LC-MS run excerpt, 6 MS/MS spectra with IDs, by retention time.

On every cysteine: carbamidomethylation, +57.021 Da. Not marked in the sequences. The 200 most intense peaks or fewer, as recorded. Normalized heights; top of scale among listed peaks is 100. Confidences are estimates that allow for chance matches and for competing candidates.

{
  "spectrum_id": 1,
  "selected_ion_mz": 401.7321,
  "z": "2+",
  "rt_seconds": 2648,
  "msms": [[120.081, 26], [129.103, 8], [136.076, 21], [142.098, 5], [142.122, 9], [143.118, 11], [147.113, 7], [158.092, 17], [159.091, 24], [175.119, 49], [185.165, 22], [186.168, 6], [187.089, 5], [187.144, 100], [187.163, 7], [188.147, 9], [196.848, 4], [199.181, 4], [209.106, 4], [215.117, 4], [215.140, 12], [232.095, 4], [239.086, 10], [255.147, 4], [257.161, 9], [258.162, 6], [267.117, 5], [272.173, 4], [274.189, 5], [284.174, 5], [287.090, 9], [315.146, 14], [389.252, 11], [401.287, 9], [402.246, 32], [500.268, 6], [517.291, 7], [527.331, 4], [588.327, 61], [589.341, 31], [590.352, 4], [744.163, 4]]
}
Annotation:
m/z 175.119: y1 +R
m/z 274.189: y2 +V
m/z 517.291: y4 +GW
m/z 588.327: y5 +A
m/z 215.140: b2 +TI
m/z 158.092: y1-NH3
m/z 257.161: y2-NH3
m/z 500.268: y4-NH3
m/z 187.144: a2
m/z 315.146: internal AGW
m/z 159.091: imm W
m/z 188.147: a2 13C
Peptide call: TIAGWVR (90%)

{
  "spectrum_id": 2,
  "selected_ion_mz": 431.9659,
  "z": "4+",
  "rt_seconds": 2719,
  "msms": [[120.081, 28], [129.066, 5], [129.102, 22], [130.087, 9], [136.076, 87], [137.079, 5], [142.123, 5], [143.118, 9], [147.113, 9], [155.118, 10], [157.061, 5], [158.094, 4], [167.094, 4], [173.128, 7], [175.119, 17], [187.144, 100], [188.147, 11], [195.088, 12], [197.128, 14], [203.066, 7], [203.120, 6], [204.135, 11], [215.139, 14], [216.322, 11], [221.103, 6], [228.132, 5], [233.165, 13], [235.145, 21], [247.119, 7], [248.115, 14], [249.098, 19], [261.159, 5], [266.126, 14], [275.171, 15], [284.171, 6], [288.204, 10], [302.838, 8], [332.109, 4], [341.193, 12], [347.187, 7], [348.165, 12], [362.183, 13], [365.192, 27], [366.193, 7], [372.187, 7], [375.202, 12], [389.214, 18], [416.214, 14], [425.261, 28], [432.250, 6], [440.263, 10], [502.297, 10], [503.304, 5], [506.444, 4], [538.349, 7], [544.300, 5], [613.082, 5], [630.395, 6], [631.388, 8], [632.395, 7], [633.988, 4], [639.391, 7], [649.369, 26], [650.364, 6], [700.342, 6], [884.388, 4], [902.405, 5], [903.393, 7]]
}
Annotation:
m/z 147.113: y1 +K
m/z 284.171: y2 +H
m/z 341.193: y3 +G
m/z 440.263: y4 +V
m/z 700.342: y6 +EM
m/z 902.405: y8 +SD
m/z 266.126: b2 +QH
m/z 365.192: b3 +V
m/z 129.102: y1-H2O
m/z 130.087: y1-NH3
m/z 884.388: y8-H2O
m/z 248.115: b2-H2O
m/z 249.098: b2-NH3
m/z 347.187: b3-H2O
m/z 348.165: b3-NH3
m/z 332.109: internal SDE
m/z 136.076: imm Y
m/z 137.079: imm Y 13C
m/z 366.193: b3 13C
Peptide call: QHVPVYVSDEMVGHK (99%)

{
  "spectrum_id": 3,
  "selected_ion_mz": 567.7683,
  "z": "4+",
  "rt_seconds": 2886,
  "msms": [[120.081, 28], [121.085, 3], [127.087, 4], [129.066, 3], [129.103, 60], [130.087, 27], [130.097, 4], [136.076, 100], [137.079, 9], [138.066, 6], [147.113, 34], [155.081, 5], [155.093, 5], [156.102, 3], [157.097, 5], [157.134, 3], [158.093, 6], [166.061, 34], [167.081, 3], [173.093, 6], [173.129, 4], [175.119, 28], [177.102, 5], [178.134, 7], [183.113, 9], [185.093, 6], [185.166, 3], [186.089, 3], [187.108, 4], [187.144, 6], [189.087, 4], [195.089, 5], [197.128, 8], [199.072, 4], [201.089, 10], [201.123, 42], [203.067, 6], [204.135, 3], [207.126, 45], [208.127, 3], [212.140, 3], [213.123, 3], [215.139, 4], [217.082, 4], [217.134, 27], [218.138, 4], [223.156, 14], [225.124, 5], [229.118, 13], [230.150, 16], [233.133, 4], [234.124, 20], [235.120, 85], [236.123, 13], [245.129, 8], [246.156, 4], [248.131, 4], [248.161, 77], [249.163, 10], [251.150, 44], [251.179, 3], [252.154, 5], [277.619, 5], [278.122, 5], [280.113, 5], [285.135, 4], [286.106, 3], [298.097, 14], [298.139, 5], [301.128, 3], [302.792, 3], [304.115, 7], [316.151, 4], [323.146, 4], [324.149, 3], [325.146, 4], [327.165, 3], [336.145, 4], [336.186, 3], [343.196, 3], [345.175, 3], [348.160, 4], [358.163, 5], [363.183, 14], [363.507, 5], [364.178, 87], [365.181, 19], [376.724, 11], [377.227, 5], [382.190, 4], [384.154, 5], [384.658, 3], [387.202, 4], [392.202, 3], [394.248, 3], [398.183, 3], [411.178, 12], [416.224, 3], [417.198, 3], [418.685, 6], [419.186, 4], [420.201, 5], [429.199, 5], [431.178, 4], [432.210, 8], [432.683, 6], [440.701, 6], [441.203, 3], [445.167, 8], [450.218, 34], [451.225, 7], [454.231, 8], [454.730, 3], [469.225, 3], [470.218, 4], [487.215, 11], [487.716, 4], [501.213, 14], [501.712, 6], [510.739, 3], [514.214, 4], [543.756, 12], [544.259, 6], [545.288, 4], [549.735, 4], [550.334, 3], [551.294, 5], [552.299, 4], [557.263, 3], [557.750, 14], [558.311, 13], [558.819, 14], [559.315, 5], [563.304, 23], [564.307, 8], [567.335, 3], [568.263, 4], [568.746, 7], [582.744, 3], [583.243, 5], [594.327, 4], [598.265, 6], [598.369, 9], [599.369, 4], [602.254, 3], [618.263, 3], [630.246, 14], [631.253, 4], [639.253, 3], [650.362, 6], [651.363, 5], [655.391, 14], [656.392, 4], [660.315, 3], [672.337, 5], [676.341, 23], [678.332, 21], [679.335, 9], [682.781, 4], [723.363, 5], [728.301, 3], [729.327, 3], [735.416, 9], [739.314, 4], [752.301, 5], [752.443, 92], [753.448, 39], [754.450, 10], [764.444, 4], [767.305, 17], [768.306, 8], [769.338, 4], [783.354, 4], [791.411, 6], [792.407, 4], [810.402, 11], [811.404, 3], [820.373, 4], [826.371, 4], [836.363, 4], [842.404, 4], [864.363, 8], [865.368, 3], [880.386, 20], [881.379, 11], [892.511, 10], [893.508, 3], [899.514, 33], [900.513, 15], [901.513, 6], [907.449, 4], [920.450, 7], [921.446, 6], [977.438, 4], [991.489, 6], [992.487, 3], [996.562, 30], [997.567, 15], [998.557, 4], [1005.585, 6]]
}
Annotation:
m/z 147.113: y1 +K
m/z 248.161: y2 +T
m/z 363.183: y3 +D
m/z 450.218: y4 +S
m/z 563.304: y5 +I
m/z 678.332: y6 +D
m/z 791.411: y7 +I
m/z 920.450: y8 +E
m/z 991.489: y9 +A
m/z 251.150: b2 +IH
m/z 411.178: b3 +C
m/z 348.160: b5^2+ +FH
m/z 880.386: b7 +GQ
m/z 440.701: b7^2+
m/z 977.438: b8 +P
m/z 557.750: b9^2+ +H
m/z 739.314: b12^2+ +YAE
m/z 129.103: y1-H2O
m/z 130.087: y1-NH3
m/z 230.150: y2-H2O
m/z 345.175: y3-H2O
m/z 173.093: y3-H2O^2+
m/z 432.210: y4-H2O
m/z 545.288: y5-H2O
m/z 660.315: y6-H2O
m/z 387.202: y7-H2O^2+
m/z 223.156: a2
m/z 298.139: internal DIS-H2O
m/z 304.115: internal SDT
m/z 316.151: internal DIS
m/z 323.146: internal HGQ
m/z 398.183: internal PHY
m/z 417.198: internal ISDT
m/z 420.201: internal HGQP
m/z 429.199: internal AEID
m/z 431.178: internal DISD
m/z 445.167: internal HCF
m/z 598.265: internal PHYAE
m/z 120.081: imm F
m/z 136.076: imm Y
m/z 121.085: imm F 13C
m/z 137.079: imm Y 13C
m/z 249.163: y2 13C
m/z 252.154: b2 13C
m/z 441.203: b7^2+ 13C
m/z 451.225: y4 13C
m/z 564.307: y5 13C
m/z 679.335: y6 13C
m/z 792.407: y7 13C
m/z 921.446: y8 13C
m/z 992.487: y9 13C
Peptide call: IHCFHGQPHYAEIDISDTK (99%)
Apparently also in the isolation window: HPFPGPGLGVR, charge 2, m/z 567.31; its peaks: y1 175.119, b2 235.120, y6 598.369, y7 655.391, y8 752.443, y10 996.562

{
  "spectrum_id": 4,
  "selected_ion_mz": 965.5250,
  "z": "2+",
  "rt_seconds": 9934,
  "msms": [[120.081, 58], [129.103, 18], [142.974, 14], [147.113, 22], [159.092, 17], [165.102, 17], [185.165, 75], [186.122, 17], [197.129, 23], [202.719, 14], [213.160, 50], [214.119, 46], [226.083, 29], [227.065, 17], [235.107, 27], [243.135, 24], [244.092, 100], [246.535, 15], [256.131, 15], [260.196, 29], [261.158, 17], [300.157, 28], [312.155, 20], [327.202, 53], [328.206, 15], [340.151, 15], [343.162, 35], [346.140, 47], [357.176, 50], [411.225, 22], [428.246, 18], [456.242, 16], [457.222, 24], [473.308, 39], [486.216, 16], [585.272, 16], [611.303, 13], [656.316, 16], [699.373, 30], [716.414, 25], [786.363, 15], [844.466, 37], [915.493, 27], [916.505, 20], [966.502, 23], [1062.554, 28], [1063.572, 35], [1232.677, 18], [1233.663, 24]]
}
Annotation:
m/z 147.113: y1 +K
m/z 260.196: y2 +I
m/z 473.308: y4 +NV
m/z 716.414: y6 +GW
m/z 844.466: y8 +GA
m/z 1232.677: y12
m/z 213.160: b2 +IV
m/z 327.202: b3 +N
m/z 456.242: b4 +E
m/z 129.103: y1-H2O
m/z 185.165: a2
m/z 300.157: internal LEG
m/z 343.162: internal VNE
m/z 357.176: internal NEL
m/z 457.222: internal GWNV
m/z 486.216: internal NELE
m/z 120.081: imm F
m/z 159.092: imm W
m/z 328.206: b3 13C
Peptide call: IVNELEGIFAGAGWNVIK (99%)

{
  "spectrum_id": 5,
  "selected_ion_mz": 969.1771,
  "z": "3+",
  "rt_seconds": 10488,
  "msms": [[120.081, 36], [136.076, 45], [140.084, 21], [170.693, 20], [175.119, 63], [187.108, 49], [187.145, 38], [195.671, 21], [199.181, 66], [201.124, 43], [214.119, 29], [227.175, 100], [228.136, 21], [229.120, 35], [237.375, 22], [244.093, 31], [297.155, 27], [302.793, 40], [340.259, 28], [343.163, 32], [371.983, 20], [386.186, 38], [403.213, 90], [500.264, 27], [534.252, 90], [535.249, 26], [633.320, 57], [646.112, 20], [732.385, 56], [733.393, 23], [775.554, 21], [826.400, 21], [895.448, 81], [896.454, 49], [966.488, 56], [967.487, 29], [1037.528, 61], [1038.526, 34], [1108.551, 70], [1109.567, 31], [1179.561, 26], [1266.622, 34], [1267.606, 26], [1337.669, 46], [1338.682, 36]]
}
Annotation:
m/z 175.119: y1 +R
m/z 403.213: y3 +PM
m/z 534.252: y4 +M
m/z 633.320: y5 +V
m/z 732.385: y6 +V
m/z 895.448: y7 +Y
m/z 966.488: y8 +A
m/z 1037.528: y9 +A
m/z 1108.551: y10 +A
m/z 1266.622: y12 +SA
m/z 1337.669: y13 +A
m/z 227.175: b2 +LL
m/z 340.259: b3 +L
m/z 386.186: y3-NH3
m/z 199.181: a2
m/z 187.108: internal VS
m/z 201.124: internal VE-CO
m/z 214.119: internal NV
m/z 228.136: internal VQ
m/z 229.120: internal VE
m/z 244.093: internal EN
m/z 343.163: internal VEN
m/z 136.076: imm Y
m/z 733.393: y6 13C
m/z 896.454: y7 13C
m/z 967.487: y8 13C
m/z 1038.526: y9 13C
m/z 1338.682: y13 13C
Peptide call: LLLTDAVSSVQVENVASAAAAYVVMPMR (90%)

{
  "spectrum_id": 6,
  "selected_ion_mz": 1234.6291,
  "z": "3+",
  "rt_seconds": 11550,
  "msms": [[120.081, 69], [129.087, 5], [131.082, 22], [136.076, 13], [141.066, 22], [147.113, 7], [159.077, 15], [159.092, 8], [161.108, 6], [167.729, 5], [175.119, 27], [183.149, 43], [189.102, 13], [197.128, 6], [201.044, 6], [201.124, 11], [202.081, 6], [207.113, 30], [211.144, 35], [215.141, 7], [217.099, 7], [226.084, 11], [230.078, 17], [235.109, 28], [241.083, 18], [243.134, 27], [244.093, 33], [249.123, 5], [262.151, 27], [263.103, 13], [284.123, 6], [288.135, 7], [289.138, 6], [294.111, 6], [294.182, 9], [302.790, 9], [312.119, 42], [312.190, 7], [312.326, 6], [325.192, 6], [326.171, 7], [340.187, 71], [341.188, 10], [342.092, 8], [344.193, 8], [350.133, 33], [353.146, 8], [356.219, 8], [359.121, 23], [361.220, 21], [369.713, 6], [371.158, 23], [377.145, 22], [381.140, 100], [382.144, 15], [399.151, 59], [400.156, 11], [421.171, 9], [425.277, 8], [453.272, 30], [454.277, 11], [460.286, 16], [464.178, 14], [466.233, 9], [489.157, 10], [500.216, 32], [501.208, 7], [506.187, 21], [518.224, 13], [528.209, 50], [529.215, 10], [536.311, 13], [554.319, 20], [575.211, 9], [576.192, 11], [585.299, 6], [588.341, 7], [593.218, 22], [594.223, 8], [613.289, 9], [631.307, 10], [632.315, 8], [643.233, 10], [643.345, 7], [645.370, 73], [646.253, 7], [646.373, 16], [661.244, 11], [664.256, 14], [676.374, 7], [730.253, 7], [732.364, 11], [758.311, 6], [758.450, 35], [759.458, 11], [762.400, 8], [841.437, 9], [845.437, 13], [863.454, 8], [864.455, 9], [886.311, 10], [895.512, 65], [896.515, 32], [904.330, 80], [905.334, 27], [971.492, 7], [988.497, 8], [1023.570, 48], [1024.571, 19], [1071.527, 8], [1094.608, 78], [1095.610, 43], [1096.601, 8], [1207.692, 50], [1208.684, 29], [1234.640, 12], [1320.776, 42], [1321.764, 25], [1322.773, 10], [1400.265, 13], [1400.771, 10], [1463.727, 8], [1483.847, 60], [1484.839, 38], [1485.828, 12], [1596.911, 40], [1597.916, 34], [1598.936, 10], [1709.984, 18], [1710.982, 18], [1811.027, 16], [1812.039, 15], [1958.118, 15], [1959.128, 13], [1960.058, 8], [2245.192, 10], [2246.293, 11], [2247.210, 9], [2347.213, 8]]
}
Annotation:
m/z 175.119: y1 +R
m/z 262.151: y2 +S
m/z 361.220: y3 +V
m/z 460.286: y4 +V
m/z 588.341: y5 +Q
m/z 645.370: y6 +G
m/z 758.450: y7 +L
m/z 895.512: y8 +H
m/z 1023.570: y9 +Q
m/z 1094.608: y10 +A
m/z 1207.692: y11 +L
m/z 1320.776: y12 +L
m/z 1483.847: y13 +Y
m/z 1596.911: y14 +L
m/z 1709.984: y15 +L
m/z 1811.027: y16 +T
m/z 1958.118: y17 +F
m/z 241.083: b2 +[-17.0265]-QE
m/z 312.119: b3 +A
m/z 399.151: b4 +S
m/z 661.244: b6 +FD
m/z 904.330: b8 +NE
m/z 344.193: y3-NH3
m/z 294.111: b3-H2O
m/z 381.140: b4-H2O
m/z 528.209: b5-H2O
m/z 643.233: b6-H2O
m/z 886.311: b8-H2O
m/z 1463.727: b26-H2O^2+
m/z 284.123: a3
m/z 371.158: a4
m/z 131.082: internal AS-CO
m/z 141.066: internal AS-H2O
m/z 159.077: internal AS
m/z 183.149: internal PL-CO
m/z 197.128: internal LT-H2O
m/z 202.081: internal DN-CO
m/z 207.113: internal SF-CO
m/z 211.144: internal PL
m/z 215.141: internal LT
m/z 217.099: internal SF-H2O
m/z 226.084: internal NE-H2O
m/z 230.078: internal DN
m/z 235.109: internal SF
m/z 243.134: internal LE
m/z 244.093: internal NE
m/z 249.123: internal FT
m/z 263.103: internal FD
m/z 340.187: internal EPL
m/z 350.133: internal SFD
m/z 356.219: internal LEL
m/z 359.121: internal DNE
m/z 377.145: internal FDN
m/z 421.171: internal ASFD
m/z 453.272: internal PLEL
m/z 464.178: internal SFDN
m/z 506.187: internal FDNE
m/z 554.319: internal PLELT
m/z 120.081: imm F
m/z 136.076: imm Y
m/z 341.188: internal EPL 13C
m/z 382.144: b4-H2O 13C
m/z 400.156: b4 13C
m/z 454.277: internal PLEL 13C
m/z 529.215: b5-H2O 13C
m/z 646.373: y6 13C
m/z 759.458: y7 13C
m/z 896.515: y8 13C
m/z 905.334: b8 13C
m/z 1024.571: y9 13C
m/z 1095.610: y10 13C
m/z 1484.839: y13 13C
m/z 1597.916: y14 13C
m/z 1710.982: y15 13C
m/z 1812.039: y16 13C
m/z 1959.128: y17 13C
Peptide call: [-17.0265]-QEASFDNEPLELTGTEFTLLYLLAQHLGQVVSR (99%)

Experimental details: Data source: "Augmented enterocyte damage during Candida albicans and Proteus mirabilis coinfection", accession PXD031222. The study's record names Candida albicans and Proteus mirabilis HI4320. Digestion: trypsin. MS instrument: Q Exactive HF.